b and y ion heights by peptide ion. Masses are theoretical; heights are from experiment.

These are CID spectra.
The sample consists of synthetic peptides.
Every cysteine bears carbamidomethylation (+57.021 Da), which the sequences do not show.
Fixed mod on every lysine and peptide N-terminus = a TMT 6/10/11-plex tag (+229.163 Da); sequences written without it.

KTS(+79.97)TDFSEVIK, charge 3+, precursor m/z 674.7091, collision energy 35
294.718	50	y3^2+
344.742	100	b2^2+
359.239	30	y4^2+
376.276	769	y1
428.241	50	b3^2+
476.289	10	y6^2+
478.765	190	b4^2+
489.360	559	y2
536.278	999	b5^2+
584.327	30	y8^2+
587.428	320	b1
588.428	480	y3
609.812	230	b6^2+
653.328	280	b7^2+
667.826	20	y9^2+
688.476	30	b2
717.471	460	y4
718.350	529	y10^2+
767.384	390	b9^2+
804.503	360	y5
823.926	180	b10^2+
951.571	719	y6
1066.598	60	y7
1167.646	100	y8

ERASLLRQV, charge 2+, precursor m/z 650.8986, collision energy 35
246.145	10	y2
359.213	110	b1
402.246	30	y3
450.279	40	b6^2+
471.796	250	y8^2+
515.330	130	y4
528.330	999	b7^2+
586.351	40	b3
592.359	859	b8^2+
628.414	300	y5
673.383	20	b4
715.446	40	y6
786.483	200	y7
899.551	80	b6
942.584	80	y8
1055.652	30	b7

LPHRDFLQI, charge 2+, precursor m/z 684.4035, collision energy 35
260.160	20	y2
343.254	380	b1
367.237	40	b4^2+
424.751	400	b5^2+
440.307	10	b2
498.285	60	b6^2+
513.280	30	y8^2+
520.313	20	y4
554.827	130	b7^2+
577.366	40	b3
618.856	889	b8^2+
733.467	20	b4
791.441	40	y6
848.494	110	b5
928.500	20	y7
995.562	10	b6
1025.553	999	y8
1108.646	70	b7

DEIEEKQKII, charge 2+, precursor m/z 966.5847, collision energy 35
345.197	330	b1
474.240	140	b2
544.384	100	y5^2+
587.324	80	b3
601.837	20	b6^2+
602.444	170	y3
608.905	110	y6^2+
665.866	40	b7^2+
673.426	60	y7^2+
716.366	230	b4
729.968	150	y8^2+
730.502	130	y4
794.490	460	y9^2+
844.495	789	b8^2+
845.409	539	b5
901.037	999	b9^2+
1087.760	170	y5
1202.667	110	b6
1216.803	150	y6
1330.725	100	b7
1345.846	110	y7
1458.930	100	y8
1587.972	70	y9

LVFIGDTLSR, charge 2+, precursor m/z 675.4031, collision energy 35
262.151	10	y2
343.254	290	b1
375.235	10	y3
442.323	270	b2
476.283	999	y4
589.391	270	b3
591.310	30	y5
648.331	160	y6
702.475	180	b4
759.497	60	b5
761.415	120	y7
874.524	899	b6
908.484	320	y8
975.571	100	b7
1007.552	350	y9
1088.655	60	b8
1175.687	60	b9

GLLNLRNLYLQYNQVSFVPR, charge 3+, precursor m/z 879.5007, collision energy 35
272.172	100	y2
371.240	50	y3
400.276	150	b2
448.798	150	b6^2+
473.759	150	y8^2+
505.819	150	b7^2+
513.360	150	b3
518.309	200	y4
555.291	100	y9^2+
562.361	150	b8^2+
605.341	450	y5
619.320	150	y10^2+
627.403	250	b4
643.893	300	b9^2+
675.862	200	y11^2+
700.435	350	b10^2+
704.409	350	y6
740.487	250	b5
757.394	150	y12^2+
764.464	599	b11^2+
813.936	250	y13^2+
832.468	300	y7
845.996	999	b12^2+
870.957	300	y14^2+
903.017	550	b13^2+
946.510	400	y8
949.008	200	y15^2+
967.047	700	b14^2+
1005.550	150	y16^2+
1010.631	200	b7
1016.581	550	b15^2+
1060.097	250	b16^2+
1062.571	200	y17^2+
1109.574	450	y9
1119.113	500	y18^2+
1123.715	100	b8
1133.631	300	b17^2+
1175.655	300	y19^2+
1183.165	650	b18^2+
1231.692	350	b19^2+
1237.632	300	y10
1286.778	150	b9
1350.716	250	y11
1399.862	100	b10
1513.780	150	y12
1527.921	150	b11
1626.864	50	y13
1740.907	100	y14

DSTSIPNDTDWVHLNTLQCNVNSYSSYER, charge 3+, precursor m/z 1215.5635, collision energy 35
345.197	20	b1
432.229	40	b2
467.225	40	y3
503.217	10	y8^2+
533.277	80	b3
554.257	70	y4
620.309	350	b4
641.289	170	y5
689.788	20	y11^2+
733.393	999	b5
753.818	10	y12^2+
804.352	120	y6
810.360	20	y13^2+
830.446	20	b6
849.402	360	b13^2+
891.384	210	y7
905.944	190	b14^2+
944.489	60	b7
962.966	350	b15^2+
974.447	20	y16^2+
1005.427	669	y8
1013.489	120	b16^2+
1042.976	340	y17^2+
1059.516	509	b8
1070.031	70	b17^2+
1092.511	90	y18^2+
1104.496	150	y9
1134.061	260	b18^2+
1160.563	80	b9
1185.550	410	y19^2+
1218.539	60	y10
1243.064	10	y20^2+
1271.098	70	b20^2+
1275.590	809	b10
1293.588	440	y21^2+
1320.632	190	b21^2+
1351.101	30	y22^2+
1377.653	50	b22^2+
1378.569	619	y11
1408.122	30	y23^2+
1421.169	40	b23^2+
1456.649	500	y24^2+
1461.670	220	b11
1502.701	70	b24^2+
1506.628	390	y12
1513.191	10	y25^2+
1546.217	30	b25^2+
1556.707	40	y26^2+
1560.738	609	b12
1589.733	20	b26^2+
1607.231	10	y27^2+
1619.712	230	y13
1650.747	100	y28^2+
1697.797	60	b13
1720.760	210	y14
1735.786	50	b28^2+
1810.881	40	b14
1834.802	480	y15
1924.924	10	b15
1947.886	200	y16

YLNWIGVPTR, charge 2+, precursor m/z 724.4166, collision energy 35
276.167	10	y2
321.700	10	y6^2+
373.219	330	y3
393.234	500	b1
472.288	70	y4
506.318	300	b2
528.303	10	y9^2+
529.309	460	y5
620.361	410	b3
642.393	320	y6
806.440	500	b4
828.473	320	y7
919.524	440	b5
942.516	559	y8
976.545	629	b6
1055.600	689	y9
1075.614	999	b7
1273.714	150	b9

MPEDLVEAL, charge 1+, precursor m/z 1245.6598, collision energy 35
361.211	60	b1
544.334	20	y5
587.306	90	b3
702.333	859	b4
815.417	420	b5
885.456	200	y8
914.485	639	b6
1043.528	909	b7
1114.565	999	b8